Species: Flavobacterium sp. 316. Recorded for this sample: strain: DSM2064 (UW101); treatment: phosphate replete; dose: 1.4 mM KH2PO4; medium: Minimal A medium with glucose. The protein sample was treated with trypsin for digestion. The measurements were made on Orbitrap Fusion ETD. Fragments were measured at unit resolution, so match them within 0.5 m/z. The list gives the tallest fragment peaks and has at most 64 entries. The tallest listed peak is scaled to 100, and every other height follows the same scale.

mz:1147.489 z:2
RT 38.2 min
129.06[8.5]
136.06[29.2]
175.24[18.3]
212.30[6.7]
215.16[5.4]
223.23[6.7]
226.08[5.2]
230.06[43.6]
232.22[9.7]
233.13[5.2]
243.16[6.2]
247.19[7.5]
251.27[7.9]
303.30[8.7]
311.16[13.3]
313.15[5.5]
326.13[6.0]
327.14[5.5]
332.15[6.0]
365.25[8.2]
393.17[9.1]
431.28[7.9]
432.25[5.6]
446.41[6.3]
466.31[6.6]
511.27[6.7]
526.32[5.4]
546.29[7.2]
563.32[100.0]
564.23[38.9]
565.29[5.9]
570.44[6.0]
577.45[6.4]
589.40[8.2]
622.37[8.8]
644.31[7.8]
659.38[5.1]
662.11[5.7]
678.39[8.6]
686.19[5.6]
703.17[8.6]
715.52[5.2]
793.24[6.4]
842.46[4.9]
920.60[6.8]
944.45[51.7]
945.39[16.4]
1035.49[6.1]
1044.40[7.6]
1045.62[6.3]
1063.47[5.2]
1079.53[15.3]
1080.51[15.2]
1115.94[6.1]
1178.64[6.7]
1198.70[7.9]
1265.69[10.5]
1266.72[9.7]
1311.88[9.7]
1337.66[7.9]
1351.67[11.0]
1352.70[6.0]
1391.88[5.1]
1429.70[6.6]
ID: YM(+15.99)YDNYYSVGTKDDPYAGR, 0.99
Modified residues: oxidation on M2
Chemical formula: C102H140N24O35S
Calculated mass: 2292.9634 Da
Matched intensity: 39%
Backbone bonds with an ion: 12 of 18
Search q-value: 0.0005
Protein: GldK (pkn1_2, A0A1G5KD68)
Neutral mass: 2292.963 Da
Identified fragments:
129.06[8.5] ?
136.06[29.2] ?
175.24[18.3] y1
212.30[6.7] ?
215.16[5.4] y2-NH3
223.23[6.7] ?
226.08[5.2] ?
230.06[43.6] ?
232.22[9.7] y2
233.13[5.2] ?
243.16[6.2] ?
247.19[7.5] ?
251.27[7.9] ?
303.30[8.7] y3
311.16[13.3] b2
313.15[5.5] ?
326.13[6.0] ?
327.14[5.5] ?
332.15[6.0] ?
365.25[8.2] ?
393.17[9.1] ?
431.28[7.9] ?
432.25[5.6] ?
446.41[6.3] ?
466.31[6.6] y4
511.27[6.7] ?
526.32[5.4] ?
546.29[7.2] y5-NH3
563.32[100.0] y5
564.23[38.9] y5 M+1
565.29[5.9] ?
570.44[6.0] ?
577.45[6.4] ?
589.40[8.2] b4
622.37[8.8] ?
644.31[7.8] ?
659.38[5.1] ?
662.11[5.7] ?
678.39[8.6] y6
686.19[5.6] b5-NH3
703.17[8.6] b5
715.52[5.2] ?
793.24[6.4] ?
842.46[4.9] ?
920.60[6.8] ?
944.45[51.7] ?
945.39[16.4] ?
1035.49[6.1] ?
1044.40[7.6] ?
1045.62[6.3] ?
1063.47[5.2] ?
1079.53[15.3] y10
1080.51[15.2] ?
1115.94[6.1] ?
1178.64[6.7] y11
1198.70[7.9] ?
1265.69[10.5] y12
1266.72[9.7] y12 M+1
1311.88[9.7] ?
1337.66[7.9] ?
1351.67[11.0] ?
1352.70[6.0] ?
1391.88[5.1] ?
1429.70[6.6] ?